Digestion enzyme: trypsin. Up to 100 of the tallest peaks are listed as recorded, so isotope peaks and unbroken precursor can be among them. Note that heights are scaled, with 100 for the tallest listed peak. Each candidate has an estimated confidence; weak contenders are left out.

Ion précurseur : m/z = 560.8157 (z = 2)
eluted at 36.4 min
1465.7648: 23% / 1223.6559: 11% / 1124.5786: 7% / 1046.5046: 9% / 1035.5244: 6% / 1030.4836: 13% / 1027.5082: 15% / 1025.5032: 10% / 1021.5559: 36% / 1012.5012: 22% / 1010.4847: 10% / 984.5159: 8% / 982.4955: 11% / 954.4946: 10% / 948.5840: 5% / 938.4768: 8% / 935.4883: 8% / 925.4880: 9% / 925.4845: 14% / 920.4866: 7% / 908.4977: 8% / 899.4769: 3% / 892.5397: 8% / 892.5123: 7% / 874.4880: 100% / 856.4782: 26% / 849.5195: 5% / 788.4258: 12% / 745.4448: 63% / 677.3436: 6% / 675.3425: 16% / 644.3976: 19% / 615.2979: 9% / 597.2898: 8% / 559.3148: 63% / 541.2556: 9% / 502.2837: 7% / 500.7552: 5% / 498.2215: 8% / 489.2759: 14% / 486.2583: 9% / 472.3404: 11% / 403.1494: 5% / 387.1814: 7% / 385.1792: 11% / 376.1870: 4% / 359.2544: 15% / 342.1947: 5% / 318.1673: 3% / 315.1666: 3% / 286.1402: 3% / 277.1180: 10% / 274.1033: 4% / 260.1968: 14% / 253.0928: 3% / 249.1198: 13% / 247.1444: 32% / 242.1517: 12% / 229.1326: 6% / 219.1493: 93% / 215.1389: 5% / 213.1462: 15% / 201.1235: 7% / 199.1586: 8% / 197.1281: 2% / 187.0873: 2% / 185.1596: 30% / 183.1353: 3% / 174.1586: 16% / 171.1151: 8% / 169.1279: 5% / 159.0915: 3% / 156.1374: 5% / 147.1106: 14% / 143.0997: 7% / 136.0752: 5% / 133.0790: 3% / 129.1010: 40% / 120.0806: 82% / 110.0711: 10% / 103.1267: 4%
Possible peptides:
1. VFETGDIVLK, probability 99%
Mods: none
Share of listed intensity explained: 47%
Backbone bonds with an ion: 6 of 9
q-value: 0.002
Measured neutral mass: 1119.617 Da
Ions assigned: 874.4880 -> y8 | 219.1493 -> a2 | 120.0806 -> F immonium | 745.4448 -> y7 | 129.1010 -> y1-H2O | 1021.5559 -> y9 | 247.1444 -> b2 | 856.4782 -> y8-H2O | 644.3976 -> y6 | 147.1106 -> y1 | 260.1968 -> y2 | 277.1180 -> int(FE) | 229.1326 -> b2-H2O | 376.1870 -> b3 | 274.1033 -> int(TGD) | 286.1402 -> int(GDI)